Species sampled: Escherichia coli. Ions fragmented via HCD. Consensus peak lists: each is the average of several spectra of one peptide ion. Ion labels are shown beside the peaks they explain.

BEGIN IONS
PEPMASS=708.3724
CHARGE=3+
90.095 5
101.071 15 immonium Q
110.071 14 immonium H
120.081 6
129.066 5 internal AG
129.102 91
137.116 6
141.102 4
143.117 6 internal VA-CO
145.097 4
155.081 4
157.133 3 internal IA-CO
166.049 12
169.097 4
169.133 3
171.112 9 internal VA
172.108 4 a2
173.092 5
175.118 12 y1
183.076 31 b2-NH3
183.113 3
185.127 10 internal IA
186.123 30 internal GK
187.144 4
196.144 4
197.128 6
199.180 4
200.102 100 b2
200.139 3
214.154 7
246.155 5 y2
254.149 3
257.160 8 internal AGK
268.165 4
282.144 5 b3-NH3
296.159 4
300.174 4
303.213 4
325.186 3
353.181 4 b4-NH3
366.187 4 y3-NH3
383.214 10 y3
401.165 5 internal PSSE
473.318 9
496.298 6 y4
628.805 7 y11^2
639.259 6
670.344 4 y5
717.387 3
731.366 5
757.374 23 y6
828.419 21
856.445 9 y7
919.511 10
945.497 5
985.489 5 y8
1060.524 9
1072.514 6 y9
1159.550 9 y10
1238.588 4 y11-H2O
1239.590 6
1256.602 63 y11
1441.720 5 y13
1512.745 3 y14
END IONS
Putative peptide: AQVAQIAGKPSSEVSM[Carbamyl]IHAR (very strong)
Formula: C89H151N29O29S
Intensity explained: 61%
From protein: Osmotically-inducible putative lipoprotein OsmE (osmE, P0ADB1)
Protein positions: 46-65
Organism: Escherichia coli
Residues the ladder does not order: A1-Q2, V3-I6, G8-K9